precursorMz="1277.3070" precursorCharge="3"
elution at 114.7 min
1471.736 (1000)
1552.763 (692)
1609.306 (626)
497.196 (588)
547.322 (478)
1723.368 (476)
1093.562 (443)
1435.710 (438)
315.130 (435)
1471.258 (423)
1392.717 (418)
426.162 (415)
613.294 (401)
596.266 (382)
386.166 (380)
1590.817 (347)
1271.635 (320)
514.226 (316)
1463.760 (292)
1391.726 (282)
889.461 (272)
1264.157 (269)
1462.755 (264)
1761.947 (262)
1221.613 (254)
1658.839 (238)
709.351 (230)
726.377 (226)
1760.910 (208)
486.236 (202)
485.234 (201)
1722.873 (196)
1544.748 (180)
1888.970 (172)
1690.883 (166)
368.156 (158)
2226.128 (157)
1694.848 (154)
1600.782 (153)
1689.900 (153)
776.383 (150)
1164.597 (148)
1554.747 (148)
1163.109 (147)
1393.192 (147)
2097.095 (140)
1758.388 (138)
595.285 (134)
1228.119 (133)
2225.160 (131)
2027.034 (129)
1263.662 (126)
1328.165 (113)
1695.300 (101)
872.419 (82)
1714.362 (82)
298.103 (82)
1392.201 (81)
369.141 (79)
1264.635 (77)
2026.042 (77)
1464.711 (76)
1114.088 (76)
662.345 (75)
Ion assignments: y5 (547.32), y6 +D (662.35), y7 +N (776.38), y8 +L (889.46), y10 +GF (1093.56), y11 +A (1164.60), y12 +G (1221.61), y14 +LG (1391.73), y15 +A (1462.76), y16 +Q (1590.82), y17 +V (1689.90), y18 +A (1760.91), y19 +Q (1888.97), y20 +H (2026.04), y21 +A (2097.10), y22 +Q (2225.16), y24^2 +MV (1228.12), y25^2 +A (1263.66), y27^2 +EQ (1392.20), y28^2 +S (1435.71), y30^2 +YA (1552.76), y31^2 +L (1609.31), y32^2 +V (1658.84), y34^2 +GA (1722.87), y35^2 +A (1758.39), b3 +QDA (315.13), b4 +A (386.17), b6 +GA (514.23), b7 +V (613.29), b8 +L (726.38), y31-NH3^2 (1600.78), y34-NH3^2 (1714.36), b3-NH3 (298.10), b4-H2O (368.16), b4-NH3 (369.14), b5-NH3 (426.16), b6-NH3 (497.20), b7-H2O (595.29), b7-NH3 (596.27), b8-NH3 (709.35), b9-NH3 (872.42), precursor-NH3^3 (1271.64), y25^2+i (1264.16), y14+i (1392.72), y15+i (1463.76), y34^2+i (1723.37), y20+i (2027.03)
Peptide: QDAAGAVLYASEQAMVQAHQAVQALGGAGFLNDSVVSR
How sure: firm, 99%
Modifications: none
Elemental formula: C164H261N49O55S
Bond coverage: 25 of 37
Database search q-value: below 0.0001
Neutral mass: 3828.899 Da

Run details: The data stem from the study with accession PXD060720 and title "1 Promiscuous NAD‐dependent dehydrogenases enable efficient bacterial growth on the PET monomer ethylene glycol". The sample material stems from Paracoccus denitrificans SD1. Experimental condition: material: cells. The protease used was trypsin. The spectra come from Orbitrap Exploris 480, and fragmentation was by HCD.